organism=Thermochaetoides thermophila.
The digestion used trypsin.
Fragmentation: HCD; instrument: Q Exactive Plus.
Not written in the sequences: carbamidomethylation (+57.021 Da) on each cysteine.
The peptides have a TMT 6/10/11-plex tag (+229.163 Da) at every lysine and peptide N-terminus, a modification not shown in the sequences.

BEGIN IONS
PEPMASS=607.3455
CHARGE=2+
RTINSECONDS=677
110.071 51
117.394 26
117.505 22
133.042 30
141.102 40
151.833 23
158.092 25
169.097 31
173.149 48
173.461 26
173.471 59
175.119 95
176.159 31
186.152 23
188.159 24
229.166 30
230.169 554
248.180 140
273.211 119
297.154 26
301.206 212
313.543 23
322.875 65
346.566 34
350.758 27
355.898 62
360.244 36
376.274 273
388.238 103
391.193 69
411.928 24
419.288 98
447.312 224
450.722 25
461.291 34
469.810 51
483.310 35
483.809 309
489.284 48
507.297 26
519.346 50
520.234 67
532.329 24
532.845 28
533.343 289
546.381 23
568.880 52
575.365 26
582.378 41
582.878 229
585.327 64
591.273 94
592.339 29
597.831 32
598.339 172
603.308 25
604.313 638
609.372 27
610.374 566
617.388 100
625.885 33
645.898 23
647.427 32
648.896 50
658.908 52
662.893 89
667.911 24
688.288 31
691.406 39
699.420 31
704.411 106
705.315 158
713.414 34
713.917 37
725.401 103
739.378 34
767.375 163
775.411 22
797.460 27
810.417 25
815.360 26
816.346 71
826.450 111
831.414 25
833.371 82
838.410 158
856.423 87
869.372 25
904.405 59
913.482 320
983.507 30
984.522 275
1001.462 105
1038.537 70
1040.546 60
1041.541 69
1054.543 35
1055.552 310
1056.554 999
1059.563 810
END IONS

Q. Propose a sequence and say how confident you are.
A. ASTDYAK
Confidence: 0.99

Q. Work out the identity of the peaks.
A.
- y1, 376.27
- y2, 447.31
- y3, 610.37
- y4, 725.40
- y5, 826.45
- y6, 913.48
- b1, 301.21
- b2, 388.24
- b3, 489.28
- b4, 604.31
- b5, 767.38
- b6, 838.41
- a1, 273.21
- a2, 360.24
- a3, 461.29
- a5, 739.38
- a6, 810.42
- precursor-H2O²⁺, 598.34
- intact tag, 230.17

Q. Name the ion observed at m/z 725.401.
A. That peak, m/z 725.401, is y4: the last 4 residues (DYAK), charge 1+.

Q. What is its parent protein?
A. tRNA ligase (CTHT_0034810, G0S6G2, Chaetomium thermophilum), residues 18 to 24.

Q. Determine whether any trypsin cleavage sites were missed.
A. It has none.